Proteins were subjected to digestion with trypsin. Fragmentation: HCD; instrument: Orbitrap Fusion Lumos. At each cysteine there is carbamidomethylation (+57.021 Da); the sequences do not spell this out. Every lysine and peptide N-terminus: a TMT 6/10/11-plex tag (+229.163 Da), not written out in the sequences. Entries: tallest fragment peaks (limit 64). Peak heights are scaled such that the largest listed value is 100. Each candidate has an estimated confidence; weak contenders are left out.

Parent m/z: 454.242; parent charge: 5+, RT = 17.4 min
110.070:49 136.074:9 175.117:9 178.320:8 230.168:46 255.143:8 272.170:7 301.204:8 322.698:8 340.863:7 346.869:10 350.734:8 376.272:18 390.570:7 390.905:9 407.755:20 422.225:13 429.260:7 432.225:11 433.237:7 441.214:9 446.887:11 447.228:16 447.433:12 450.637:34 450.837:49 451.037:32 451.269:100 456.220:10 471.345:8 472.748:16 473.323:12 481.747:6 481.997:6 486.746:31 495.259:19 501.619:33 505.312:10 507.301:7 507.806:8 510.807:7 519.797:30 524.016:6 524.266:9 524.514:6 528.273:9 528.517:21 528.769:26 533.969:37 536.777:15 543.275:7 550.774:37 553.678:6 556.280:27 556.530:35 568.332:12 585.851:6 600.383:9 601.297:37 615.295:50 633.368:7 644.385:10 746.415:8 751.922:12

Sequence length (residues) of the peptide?
The peptide is 15 residues long.

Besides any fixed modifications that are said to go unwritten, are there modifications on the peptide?
The answer is no.

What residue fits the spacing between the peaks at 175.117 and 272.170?
Measured gap 97.053 versus residue mass 97.053: a match to proline (P).

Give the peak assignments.
y1 +R (175.117), y2 +P (272.170), y4(2+) +KA (350.734), y5(2+) +N (407.755), y6(2+) +S (451.269), y7(2+) +H (519.797), y7(3+) (346.869), b1 +A (301.204), b2 +Q (429.260), b5(2+) +REE (422.225), b6(2+) +E (486.746), b7(2+) +Q (550.774), b8(2+) +E (615.295), b9(3+) +H (456.220), y2-NH3 (255.143), b3-NH3 (568.332), precursor-H2O(5+) (450.637), precursor-NH3(5+) (450.837), imm. H (110.070), whole tag (230.168), precursor-NH3(5+) 13C (451.037)

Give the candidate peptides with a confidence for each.
1) AQREEEQEHSNKAPR [very high, 99%]

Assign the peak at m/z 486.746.
The ion b6(2+) gives the peak at m/z 486.746; it corresponds to the first 6 residues (AQREEE), charge 2+.